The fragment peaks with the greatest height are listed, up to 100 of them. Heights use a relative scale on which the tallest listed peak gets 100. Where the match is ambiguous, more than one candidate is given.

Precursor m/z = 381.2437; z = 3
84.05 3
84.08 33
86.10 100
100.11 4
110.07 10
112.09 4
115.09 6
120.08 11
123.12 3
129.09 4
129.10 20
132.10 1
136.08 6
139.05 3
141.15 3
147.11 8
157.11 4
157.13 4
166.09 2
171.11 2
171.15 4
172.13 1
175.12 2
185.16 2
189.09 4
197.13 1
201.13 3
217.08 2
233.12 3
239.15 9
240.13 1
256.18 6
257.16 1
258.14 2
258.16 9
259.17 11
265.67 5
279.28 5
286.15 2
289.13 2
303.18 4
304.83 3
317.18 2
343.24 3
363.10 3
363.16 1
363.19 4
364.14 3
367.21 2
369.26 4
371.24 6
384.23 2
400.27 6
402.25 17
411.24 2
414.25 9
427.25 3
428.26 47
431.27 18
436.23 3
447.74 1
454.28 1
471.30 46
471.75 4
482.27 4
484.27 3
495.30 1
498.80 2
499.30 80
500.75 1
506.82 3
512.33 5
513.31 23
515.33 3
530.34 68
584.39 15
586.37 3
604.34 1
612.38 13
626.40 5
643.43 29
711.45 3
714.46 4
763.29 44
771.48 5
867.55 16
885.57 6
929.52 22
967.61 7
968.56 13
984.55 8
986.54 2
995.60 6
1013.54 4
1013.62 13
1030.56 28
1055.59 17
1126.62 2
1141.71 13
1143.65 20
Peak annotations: imm. Q-NH3 = 84.05, imm. K-NH3 = 84.08, imm. L/I = 86.10, imm. R-NH3 = 112.09, y1-H2O = 129.10, y1 = 147.11, int. LG = 171.11, int. VR = 256.18, y4-NH3^2 = 257.16, y2-NH3 = 258.14, b2 = 258.16, y4^2 = 265.67, a3 = 343.24, int. IVR = 369.26, b3 = 371.24, int. VRQ = 384.23, a4 = 400.27, b4-NH3 = 411.24, y3-NH3 = 414.25, b4 = 428.26, y3 = 431.27, a5 = 471.30, b5-NH3 = 482.27, b5 = 499.30, y4-H2O = 512.33, y4-NH3 = 513.31, y4 = 530.34, a6 = 584.39, b6 = 612.38, y5-NH3 = 626.40, y5 = 643.43, b7 = 711.45, y6 = 714.46, y7 = 771.48, b8 = 867.55, y9-H2O = 967.61, prec = 1141.71
Putative peptide: RTLGAIVRQK [0.99]
Chemical formula: C49H92N18O13
Calculated mass: 1140.7091 Da
Error: +0.1 ppm
Matched intensity: 63%
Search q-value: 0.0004
Taxon: Homo sapiens
Precursor neutral mass: 1140.709 Da
Order not fixed by the main ion series: R1-T2

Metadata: Organism(s): Homo sapiens. Recorded for this sample: material: ovarian tumor tissue; clinical group: high-grade serous ovarian carcinoma; extract: MHC class I immunoprecipitated peptides (W6/32). No protease step here; the peptides were measured undigested. Instrument | Q Exactive HF.